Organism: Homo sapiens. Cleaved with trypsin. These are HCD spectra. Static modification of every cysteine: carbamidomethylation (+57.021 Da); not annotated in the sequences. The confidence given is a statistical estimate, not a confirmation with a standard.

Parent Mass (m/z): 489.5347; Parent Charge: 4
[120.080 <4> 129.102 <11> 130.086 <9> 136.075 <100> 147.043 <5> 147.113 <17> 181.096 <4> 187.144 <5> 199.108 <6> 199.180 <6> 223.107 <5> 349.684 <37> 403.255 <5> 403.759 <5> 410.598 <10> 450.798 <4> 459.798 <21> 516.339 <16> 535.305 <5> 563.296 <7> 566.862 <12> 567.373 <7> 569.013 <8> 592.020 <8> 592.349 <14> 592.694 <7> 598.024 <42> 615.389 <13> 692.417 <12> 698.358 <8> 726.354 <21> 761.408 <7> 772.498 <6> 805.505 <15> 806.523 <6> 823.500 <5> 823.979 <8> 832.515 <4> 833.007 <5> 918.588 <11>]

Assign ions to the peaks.
147.113 -> y1; 692.417 -> y6; 805.505 -> y7; 403.255 -> y7^2+; 918.588 -> y8; 459.798 -> y8^2+; 516.339 -> y9^2+; 566.862 -> y10^2+; 615.389 -> y11^2+; 410.598 -> y11^3+; 569.013 -> y15^3+; 598.024 -> y16^3+; 563.296 -> b5; 726.354 -> b6; 129.102 -> y1-H2O; 130.086 -> y1-NH3; 223.107 -> a2; 698.358 -> a6; 181.096 -> internal PT-H2O; 199.108 -> internal PT; 120.080 -> immonium F; 136.075 -> immonium Y

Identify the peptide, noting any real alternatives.
YSVRGYPTLLLFRGGKK
Estimated probability: 0.99